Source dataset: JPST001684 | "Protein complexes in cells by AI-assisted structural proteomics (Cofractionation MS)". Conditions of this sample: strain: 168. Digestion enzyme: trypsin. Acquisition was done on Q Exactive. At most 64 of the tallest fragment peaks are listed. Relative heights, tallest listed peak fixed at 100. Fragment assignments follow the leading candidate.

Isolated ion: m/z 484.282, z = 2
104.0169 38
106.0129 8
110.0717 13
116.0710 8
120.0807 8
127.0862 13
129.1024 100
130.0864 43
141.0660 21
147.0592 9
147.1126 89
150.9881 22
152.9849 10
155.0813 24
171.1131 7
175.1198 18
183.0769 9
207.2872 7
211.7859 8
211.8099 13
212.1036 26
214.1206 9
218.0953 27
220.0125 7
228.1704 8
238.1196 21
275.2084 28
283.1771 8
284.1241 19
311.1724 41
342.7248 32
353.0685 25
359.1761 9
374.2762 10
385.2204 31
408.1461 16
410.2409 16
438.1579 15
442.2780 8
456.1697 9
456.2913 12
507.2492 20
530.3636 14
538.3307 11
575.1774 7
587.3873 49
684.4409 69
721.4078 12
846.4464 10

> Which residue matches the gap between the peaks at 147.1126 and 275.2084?
Observed difference: 128.0958. Matching residue: lysine (K). Residue mass: 128.0950.

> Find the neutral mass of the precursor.
Using (m/z − 1.00728) × 2, the mass is 966.549 Da.

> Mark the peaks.
ion	m/z
y_1 +K	147.1126
y_2 +K	275.2084
y_3 +V	374.2762
y_5 +GV	530.3636
y_6 +G	587.3873
y_7 +P	684.4409
y_7++	342.7248
b_2 +(-17.03)-QA	183.0769
b_3 +T	284.1241
y_1-H2O	129.1024
y_1-NH3	130.0864
a_2	155.0813
int. PGG	212.1036
int. GGV	214.1206
int. PGGV	311.1724
int. PGGVV	410.2409
int. PGGVVK	538.3307

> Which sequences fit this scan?
(-17.03)-QATPGGVVKK
Confidence in the match: very high

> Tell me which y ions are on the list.
y1, y2, y3, y5, y6 and y7.

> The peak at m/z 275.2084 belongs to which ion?
The peak at m/z 275.2084 is y_2: the last 2 residues (KK), charge 1+.